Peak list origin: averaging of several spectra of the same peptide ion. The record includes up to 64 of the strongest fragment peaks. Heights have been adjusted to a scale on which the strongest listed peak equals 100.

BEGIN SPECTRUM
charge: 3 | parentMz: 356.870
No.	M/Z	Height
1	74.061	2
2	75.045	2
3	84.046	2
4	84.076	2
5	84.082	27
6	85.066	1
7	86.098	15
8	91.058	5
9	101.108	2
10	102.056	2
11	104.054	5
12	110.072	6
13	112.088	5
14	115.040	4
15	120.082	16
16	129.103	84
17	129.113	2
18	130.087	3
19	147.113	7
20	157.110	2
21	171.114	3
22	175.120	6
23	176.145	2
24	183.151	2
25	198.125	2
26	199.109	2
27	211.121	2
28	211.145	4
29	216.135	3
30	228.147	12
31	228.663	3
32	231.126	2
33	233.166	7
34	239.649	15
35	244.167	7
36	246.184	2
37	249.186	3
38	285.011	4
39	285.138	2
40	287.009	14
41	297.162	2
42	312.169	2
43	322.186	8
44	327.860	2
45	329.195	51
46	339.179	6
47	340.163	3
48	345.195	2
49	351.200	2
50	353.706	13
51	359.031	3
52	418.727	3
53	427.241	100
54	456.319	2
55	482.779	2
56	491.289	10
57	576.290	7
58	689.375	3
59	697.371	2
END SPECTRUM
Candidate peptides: {"SKFLDRFR": 0.99}
Modified residues: none
Calculated mass: 1067.5876 Da
Intensity explained: 49%
Bond coverage: 7 of 7
Species: Escherichia coli
Explained peaks:
175.120: y1
322.186: y2
239.649: y3 2+
297.162: y4 2+
353.706: y5 2+
427.241: y6 2+
491.289: y7 2+
327.860: y7 3+
216.135: b2
157.110: y1-H2O
576.290: y4-NH3
689.375: y5-NH3
418.727: y6-NH3 2+
482.779: y7-NH3 2+
198.125: b2-H2O
199.109: b2-NH3
345.195: b3-H2O
351.200: prec-NH3 3+
84.082: K-NH3 immonium
86.098: L/I immonium
101.108: K immonium
112.088: R-NH3 immonium
120.082: F immonium
129.113: R immonium

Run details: Taxonomy: Escherichia coli. The fragments were produced by HCD.